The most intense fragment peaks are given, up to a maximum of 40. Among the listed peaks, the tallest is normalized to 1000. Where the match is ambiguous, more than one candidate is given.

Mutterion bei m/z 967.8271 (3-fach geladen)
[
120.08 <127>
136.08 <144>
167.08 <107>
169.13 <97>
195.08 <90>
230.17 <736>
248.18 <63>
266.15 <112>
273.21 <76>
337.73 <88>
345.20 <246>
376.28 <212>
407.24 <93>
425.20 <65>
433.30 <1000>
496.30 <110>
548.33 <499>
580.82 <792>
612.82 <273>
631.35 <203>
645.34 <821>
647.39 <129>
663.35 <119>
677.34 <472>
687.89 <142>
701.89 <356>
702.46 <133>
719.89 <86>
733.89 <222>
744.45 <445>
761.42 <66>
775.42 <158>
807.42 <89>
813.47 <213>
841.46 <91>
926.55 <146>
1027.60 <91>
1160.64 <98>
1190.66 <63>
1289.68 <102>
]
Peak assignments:
m/z 376.28: y1 +K(tmt)
m/z 433.30: y2 +G
m/z 548.33: y3 +D
m/z 647.39: y4 +V
m/z 744.45: y5 +P
m/z 345.20: b1 +(tmt)-D
m/z 702.46: b2 +K(tmt)
m/z 612.82: b6++
m/z 677.34: b7++ +E
m/z 733.89: b8++ +I
m/z 807.42: b9++ +F
m/z 266.15: y3-NH3++
m/z 813.47: y6-H3PO4
m/z 407.24: y6-H3PO4++
m/z 926.55: y7-H3PO4
m/z 1027.60: y8-H3PO4
m/z 1190.66: y9-H3PO4
m/z 1160.64: b6-CH4SO
m/z 1289.68: b7-CH4SO
m/z 120.08: imm(F)
m/z 136.08: imm(Y)
m/z 230.17: tag ion
Best hit: (tmt)-DK(tmt)PM(ox)YDEIFYTLS(ph)PVDGK(tmt) - confident
Monoisotopic mass: 2900.4528 Da; Precursor mass error: +2.3 ppm; Intensity explained: 62%

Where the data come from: In terms of species, the sample is from Mus musculus. Sample conditions: material: cultured cortical neurons; time: 14-15 days in vitro; medium: Basal Medium Eagle with B-27, FBS, glucose, L-glutamine; extract: phosphopeptide enrichment; mixed conditions: control vector (channels 126-128C) and Slk knockdown shRNA (channels 129N-131). Protease used: trypsin. Recorded with HCD fragmentation (instrument: Q Exactive).